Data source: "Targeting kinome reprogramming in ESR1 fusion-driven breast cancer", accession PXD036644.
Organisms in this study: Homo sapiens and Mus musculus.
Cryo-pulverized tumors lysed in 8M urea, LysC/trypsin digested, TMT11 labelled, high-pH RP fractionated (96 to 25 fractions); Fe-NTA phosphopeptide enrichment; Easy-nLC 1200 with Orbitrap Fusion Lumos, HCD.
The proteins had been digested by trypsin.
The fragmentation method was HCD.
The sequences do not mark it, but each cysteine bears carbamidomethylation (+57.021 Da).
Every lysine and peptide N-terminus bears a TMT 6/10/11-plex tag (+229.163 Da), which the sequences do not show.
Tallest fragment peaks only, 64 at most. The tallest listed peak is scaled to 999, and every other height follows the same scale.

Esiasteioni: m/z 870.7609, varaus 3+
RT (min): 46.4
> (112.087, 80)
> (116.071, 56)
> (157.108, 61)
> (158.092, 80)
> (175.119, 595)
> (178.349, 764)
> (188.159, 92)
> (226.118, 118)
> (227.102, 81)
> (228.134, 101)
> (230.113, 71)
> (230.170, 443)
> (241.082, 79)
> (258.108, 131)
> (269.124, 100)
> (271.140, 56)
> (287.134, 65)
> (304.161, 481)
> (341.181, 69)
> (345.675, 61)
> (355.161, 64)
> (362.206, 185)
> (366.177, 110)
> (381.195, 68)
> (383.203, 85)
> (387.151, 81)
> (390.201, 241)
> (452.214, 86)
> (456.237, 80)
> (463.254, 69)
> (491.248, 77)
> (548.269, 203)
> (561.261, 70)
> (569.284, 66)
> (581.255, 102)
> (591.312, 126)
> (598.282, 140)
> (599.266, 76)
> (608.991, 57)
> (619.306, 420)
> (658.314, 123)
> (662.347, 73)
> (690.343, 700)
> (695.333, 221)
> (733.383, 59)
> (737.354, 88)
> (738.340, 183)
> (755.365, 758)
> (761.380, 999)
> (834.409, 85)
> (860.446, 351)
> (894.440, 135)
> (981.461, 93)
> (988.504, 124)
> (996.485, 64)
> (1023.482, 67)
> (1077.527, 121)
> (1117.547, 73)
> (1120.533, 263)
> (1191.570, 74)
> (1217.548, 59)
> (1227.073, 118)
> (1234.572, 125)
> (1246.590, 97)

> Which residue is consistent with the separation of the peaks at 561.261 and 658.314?
Peak-to-peak difference 97.053; matches proline (P), residue mass 97.053.

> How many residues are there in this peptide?
22 residues long.

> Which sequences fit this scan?
CTGAAAVQEELNPERPPGAEER (prob. 99%)

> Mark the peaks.
b6 = 761.380 | y7 = 755.365 | b5 = 690.343 | y1 = 175.119 | y2 = 304.161 | cleaved tag = 230.170 | b4 = 619.306 | b7 = 860.446 | y10-17 = 1120.533 | b1 = 390.201 | b3 = 548.269 | a1 = 362.206 | y7-17 = 738.340 | y8-17 = 894.440 | int QE = 258.108 | a4 = 591.312 | y11-17 = 1234.572 | b8 = 988.504 | y6 = 658.314 | int PGA = 226.118 | int PPGAEE = 581.255 | int VQ = 228.134 | b10 = 1246.590 | y7-18 = 737.354 | int PPGAE = 452.214 | int PER = 383.203 | int PE = 227.102 | int QEE = 387.151 | y8^2 = 456.237 | R-17 immonium = 112.087 | y1-17 = 158.092 | b2 = 491.248 | a5 = 662.347 | b9 = 1117.547 | int TGA = 230.113 | y5 = 561.261 | a2 = 463.254 | y9-17 = 1023.482 | y10^2 = 569.284 | y2-17 = 287.134 | int PGAE = 355.161 | y18^2 = 996.485 | y1-18 = 157.108 | a6 = 733.383 | int GAAA = 271.140

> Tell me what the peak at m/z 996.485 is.
The peak at m/z 996.485 comes from y18^2, that is, the last 18 residues (AAVQEELNPERPPGAEER), charge 2+.